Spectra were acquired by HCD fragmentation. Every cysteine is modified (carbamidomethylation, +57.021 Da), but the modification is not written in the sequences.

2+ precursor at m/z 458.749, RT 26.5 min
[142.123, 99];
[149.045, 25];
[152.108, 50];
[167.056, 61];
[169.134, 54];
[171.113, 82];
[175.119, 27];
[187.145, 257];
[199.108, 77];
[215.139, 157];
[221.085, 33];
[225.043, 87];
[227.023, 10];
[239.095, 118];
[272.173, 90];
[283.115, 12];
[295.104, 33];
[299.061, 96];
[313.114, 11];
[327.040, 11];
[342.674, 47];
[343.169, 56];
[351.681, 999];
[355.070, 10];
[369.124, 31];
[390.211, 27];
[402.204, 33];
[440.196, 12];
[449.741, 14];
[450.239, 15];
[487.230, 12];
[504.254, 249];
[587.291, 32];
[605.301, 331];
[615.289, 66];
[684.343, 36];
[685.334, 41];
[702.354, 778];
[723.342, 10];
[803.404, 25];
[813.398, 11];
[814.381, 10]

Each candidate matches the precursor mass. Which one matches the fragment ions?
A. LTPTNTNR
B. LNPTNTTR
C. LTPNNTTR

A
The matched b and y ions number 9 for A, 3 for B and 7 for C.

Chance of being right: 99%
Marked peaks:
175.119	y1
390.211	y3
504.254	y4
605.301	y5
702.354	y6
351.681	y6^2
803.404	y7
402.204	y7^2
215.139	b2
487.230	y4-NH3
587.291	y5-H2O
684.343	y6-H2O
685.334	y6-NH3
342.674	y6-H2O^2
343.169	y6-NH3^2
187.145	a2
449.741	parent-H2O^2
171.113	internal-TP-CO
199.108	internal-TP
450.239	parent-H2O^2 13C